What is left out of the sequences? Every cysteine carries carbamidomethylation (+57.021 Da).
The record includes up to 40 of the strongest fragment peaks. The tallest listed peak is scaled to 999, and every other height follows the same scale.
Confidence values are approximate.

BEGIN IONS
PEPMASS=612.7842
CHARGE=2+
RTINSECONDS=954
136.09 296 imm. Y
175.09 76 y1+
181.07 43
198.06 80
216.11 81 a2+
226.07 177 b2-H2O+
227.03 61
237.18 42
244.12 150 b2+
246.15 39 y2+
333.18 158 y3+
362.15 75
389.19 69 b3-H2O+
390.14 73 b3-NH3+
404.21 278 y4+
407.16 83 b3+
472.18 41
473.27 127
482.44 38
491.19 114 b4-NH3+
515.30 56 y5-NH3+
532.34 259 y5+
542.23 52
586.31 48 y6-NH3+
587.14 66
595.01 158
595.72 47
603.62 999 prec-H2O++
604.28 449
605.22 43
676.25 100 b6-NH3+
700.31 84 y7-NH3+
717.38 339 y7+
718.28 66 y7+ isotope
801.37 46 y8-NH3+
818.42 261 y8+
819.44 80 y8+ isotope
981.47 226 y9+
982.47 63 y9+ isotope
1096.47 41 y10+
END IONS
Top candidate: QDYTNAQASAR
Estimated probability: 99%
Lower-ranked matches: none found
Mods: none | Molecular formula: C49H77N17O20 | Matched intensity: 76% | Cleavages seen: 9 of 10 | Neutral mass: 1223.554 Da | Order taken from the database: N5-A6

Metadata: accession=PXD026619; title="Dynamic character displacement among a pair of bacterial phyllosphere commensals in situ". The study covers Rhizobium sp. Leaf68 and Sphingomonas sp. Leaf257. Two leaf commensal bacteria, Sphingomonas Leaf257 and Rhizobium Leaf68, were recovered from Arabidopsis phyllosphere after mono- or co-colonization and their proteomes compared. Growth on agar served as a reference to in planta conditions. The aim was to test whether co-occurrence shifts proteome allocation. Enzyme: trypsin. Mass spectrometer: Orbitrap Fusion. Fragmentation method: HCD. Fragment masses are of low resolution, good to about 0.5 m/z.